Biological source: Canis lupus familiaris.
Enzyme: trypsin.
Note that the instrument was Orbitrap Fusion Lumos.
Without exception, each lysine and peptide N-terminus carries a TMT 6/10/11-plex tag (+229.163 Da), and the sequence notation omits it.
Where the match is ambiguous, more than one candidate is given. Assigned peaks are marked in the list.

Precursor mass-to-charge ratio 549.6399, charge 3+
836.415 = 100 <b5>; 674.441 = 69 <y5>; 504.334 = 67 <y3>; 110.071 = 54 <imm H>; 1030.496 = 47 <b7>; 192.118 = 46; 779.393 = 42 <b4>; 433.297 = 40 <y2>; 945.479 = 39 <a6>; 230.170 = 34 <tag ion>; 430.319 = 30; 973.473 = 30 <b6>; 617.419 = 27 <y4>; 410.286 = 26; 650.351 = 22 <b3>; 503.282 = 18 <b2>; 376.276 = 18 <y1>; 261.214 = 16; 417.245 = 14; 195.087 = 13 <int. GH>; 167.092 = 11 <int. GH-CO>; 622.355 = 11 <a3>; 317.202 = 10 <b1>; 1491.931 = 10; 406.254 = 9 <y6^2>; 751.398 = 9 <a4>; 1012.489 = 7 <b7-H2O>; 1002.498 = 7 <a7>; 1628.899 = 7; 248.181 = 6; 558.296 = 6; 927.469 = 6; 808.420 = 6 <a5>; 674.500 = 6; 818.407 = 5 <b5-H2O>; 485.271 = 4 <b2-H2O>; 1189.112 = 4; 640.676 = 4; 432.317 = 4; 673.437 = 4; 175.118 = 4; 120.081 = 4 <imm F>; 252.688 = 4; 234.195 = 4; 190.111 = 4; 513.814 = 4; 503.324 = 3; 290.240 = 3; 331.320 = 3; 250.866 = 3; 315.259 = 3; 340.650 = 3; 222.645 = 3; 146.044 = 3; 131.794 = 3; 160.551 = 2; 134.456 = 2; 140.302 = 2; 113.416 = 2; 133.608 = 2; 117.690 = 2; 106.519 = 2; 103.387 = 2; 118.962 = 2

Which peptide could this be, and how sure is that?
SWFEGHGLAGK
Confidence: 99%

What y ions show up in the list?
y1, y2, y3, y4, y5 and y6.

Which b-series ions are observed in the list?
b1, b2, b3, b4, b5, b6 and b7.

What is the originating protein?
Protein unc-45 homolog A (UNC45A, A0A8I3MH41), residues 535 to 545.